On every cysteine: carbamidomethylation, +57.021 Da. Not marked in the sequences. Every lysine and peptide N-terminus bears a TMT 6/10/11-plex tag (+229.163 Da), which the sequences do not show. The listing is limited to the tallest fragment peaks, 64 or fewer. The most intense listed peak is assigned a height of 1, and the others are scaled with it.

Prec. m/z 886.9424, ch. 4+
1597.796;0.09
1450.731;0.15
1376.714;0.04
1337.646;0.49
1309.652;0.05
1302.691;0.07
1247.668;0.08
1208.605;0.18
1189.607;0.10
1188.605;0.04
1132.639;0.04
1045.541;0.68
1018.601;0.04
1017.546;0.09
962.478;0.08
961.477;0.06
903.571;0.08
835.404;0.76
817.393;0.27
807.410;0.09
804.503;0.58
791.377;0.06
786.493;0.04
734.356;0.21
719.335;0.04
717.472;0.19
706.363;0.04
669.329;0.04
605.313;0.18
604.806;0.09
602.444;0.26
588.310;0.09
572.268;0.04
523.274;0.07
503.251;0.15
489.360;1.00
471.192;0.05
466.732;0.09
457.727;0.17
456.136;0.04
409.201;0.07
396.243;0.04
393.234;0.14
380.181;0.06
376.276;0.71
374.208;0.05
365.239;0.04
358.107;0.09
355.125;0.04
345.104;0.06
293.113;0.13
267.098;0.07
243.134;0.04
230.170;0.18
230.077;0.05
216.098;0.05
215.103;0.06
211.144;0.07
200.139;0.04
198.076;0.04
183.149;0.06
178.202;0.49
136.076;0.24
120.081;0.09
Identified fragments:
ion	m/z
y2+	489.36
b5+	835.40
y1+	376.28
b7+	1045.54
y5+	804.50
b9+	1337.65
b5-H2O+	817.39
y3+	602.44
imm. Y	136.08
b4+	734.36
y4+	717.47
intact tag	230.17
b3+	605.31
b8+	1208.61
b10+	1450.73
int PLYE	503.25
b1+	393.23
int YE	293.11
b11+	1597.80
imm. F	120.08
a7+	1017.55
a5+	807.41
y9+	1247.67
y6+	903.57
int PL	211.14
int DND	345.10
int PL-CO	183.15
int DV	215.10
a9+	1309.65
int PLY	374.21
int SQ	216.10
int DN	230.08
a1+	365.24
y10+	1376.71
a4+	706.36
y5-H2O+	786.49
y8+	1132.64
y7+	1018.60
int EI	243.13
Rank 1: YPDETPLYEIFSQENLEDNDVSDILK (prob. 0.99)
Modified residues: only the fixed ones | Matched intensity: 79% | Bonds covered: 19 of 25 | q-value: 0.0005 | Taxon: Mus musculus | Observed mass: 3543.740 Da | Residues whose order the peaks leave open: P2-D3, P6-L7, S12-L16

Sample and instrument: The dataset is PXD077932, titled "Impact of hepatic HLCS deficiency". The sample was sourced from Mus musculus. Recorded for this sample: run type: fraction series; material: liver; genotype: Hlcs floxed; time: 24 h fasted; tmt mix: eGFP-injected control and iCre-injected Hlcs liver knockout; fraction: 15. Proteins were cut into peptides with trypsin. MS2 spectra: HCD, acquired on Orbitrap Fusion Lumos.